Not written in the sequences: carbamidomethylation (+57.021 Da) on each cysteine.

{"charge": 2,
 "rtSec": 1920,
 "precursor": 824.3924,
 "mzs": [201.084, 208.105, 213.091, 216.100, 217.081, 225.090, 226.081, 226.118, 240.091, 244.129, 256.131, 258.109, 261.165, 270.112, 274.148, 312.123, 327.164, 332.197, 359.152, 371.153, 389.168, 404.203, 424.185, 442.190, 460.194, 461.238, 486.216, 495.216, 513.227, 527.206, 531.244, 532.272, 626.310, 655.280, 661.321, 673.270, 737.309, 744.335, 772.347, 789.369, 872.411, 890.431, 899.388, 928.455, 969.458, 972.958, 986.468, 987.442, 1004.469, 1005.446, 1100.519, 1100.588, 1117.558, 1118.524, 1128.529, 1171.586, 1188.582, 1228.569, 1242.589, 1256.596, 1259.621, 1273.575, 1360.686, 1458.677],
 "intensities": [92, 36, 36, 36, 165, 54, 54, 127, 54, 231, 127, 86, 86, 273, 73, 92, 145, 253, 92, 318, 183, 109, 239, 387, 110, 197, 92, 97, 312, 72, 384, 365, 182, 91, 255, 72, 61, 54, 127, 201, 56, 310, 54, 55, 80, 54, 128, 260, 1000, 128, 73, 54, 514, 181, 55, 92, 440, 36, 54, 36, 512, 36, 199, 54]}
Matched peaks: 216.100 internal NT; 217.081 b2; 244.129 y2-NH3; 258.109 internal QE; 270.112 b3-H2O; 332.197 y3; 371.153 b4-H2O; 389.168 b4; 442.190 b5-H2O; 461.238 y4; 513.227 b6-H2O; 531.244 b6; 532.272 y5; 626.310 b7-H2O; 661.321 y6; 772.347 y7-NH3; 789.369 y7; 872.411 y8-H2O; 890.431 y8; 969.458 b10-H2O; 986.468 y9-H2O; 987.442 y9-NH3; 1004.469 y9; 1100.519 y10-NH3; 1117.558 y10; 1188.582 y11; 1242.589 y12-NH3; 1259.621 y12; 1360.686 y13
Peptide matches:
- DTATAAINTQEAEANK, near certain
Modified residues: none
Elemental formula: C66H110N20O29
Explained intensity: 72%
Precursor neutral mass: 1646.770 Da
Residues the ladder does not order: D1-T2, A14-K16

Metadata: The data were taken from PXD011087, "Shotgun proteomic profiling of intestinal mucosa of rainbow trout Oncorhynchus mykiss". Species: Oncorhynchus mykiss. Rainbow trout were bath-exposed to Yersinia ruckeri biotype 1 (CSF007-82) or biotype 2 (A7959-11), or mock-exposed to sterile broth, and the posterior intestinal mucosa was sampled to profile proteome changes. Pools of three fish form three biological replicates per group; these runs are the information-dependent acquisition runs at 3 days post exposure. Sample conditions: material: posterior intestinal mucosa; treatment: Yersinia ruckeri biotype 1 (CSF007-82) bath exposure; time: 3 days post exposure; extract: FASP tryptic digest. Digestion of the proteins employed trypsin. For these measurements the instrument was TripleTOF 5600.